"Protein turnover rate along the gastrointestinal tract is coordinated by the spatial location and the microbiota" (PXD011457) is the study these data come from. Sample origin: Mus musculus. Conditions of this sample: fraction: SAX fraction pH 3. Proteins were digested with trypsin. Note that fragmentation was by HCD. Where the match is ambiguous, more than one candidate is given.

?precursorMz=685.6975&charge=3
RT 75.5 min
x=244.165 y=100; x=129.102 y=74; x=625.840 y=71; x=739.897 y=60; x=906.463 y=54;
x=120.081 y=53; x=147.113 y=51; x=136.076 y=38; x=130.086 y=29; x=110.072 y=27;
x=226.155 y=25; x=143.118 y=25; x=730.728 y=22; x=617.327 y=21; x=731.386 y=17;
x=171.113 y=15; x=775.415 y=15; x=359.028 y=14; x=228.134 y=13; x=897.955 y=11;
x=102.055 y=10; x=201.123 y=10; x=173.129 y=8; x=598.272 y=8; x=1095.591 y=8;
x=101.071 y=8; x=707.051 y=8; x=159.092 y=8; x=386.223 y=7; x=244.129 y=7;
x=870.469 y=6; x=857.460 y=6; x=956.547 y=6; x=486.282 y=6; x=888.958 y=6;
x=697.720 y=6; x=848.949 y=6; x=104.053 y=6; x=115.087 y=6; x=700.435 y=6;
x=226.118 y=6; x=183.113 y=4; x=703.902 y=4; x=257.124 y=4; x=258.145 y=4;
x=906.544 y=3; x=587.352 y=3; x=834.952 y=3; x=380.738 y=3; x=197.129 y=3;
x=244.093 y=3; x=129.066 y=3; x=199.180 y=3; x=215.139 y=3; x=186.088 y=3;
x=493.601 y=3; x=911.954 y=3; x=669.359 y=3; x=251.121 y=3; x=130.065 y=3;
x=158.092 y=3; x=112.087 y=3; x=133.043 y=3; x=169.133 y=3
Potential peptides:
1. RQRPIHLSFDIDAFDPK (fairly high, 90%)
Modifications: none; Molecular formula: C93H143N27O26; Precursor error: +0.4 ppm; Matched intensity: 69%; Bond coverage: 6 of 16; Species: Mus musculus; Precursor neutral mass: 2054.071 Da; Order not fixed by the main ion series: R1-D10, I11-D12
Peaks accounted for: [(244.165, "y2"), (129.102, "y1-H2O"), (625.840, "b10^2"), (739.897, "b12^2"), (906.463, "b15^2"), (120.081, "immonium F"), (147.113, "y1"), (130.086, "y1-NH3"), (110.072, "immonium H"), (226.155, "y2-H2O"), (617.327, "b10-NH3^2"), (731.386, "b12-NH3^2"), (775.415, "b13^2"), (897.955, "b15-NH3^2"), (201.123, "internal LS"), (173.129, "internal LS-CO"), (101.071, "immonium Q"), (386.223, "b6-NH3^2"), (486.282, "b8-NH3^2"), (848.949, "b14^2"), (183.113, "internal LS-H2O"), (112.087, "immonium R-NH3")]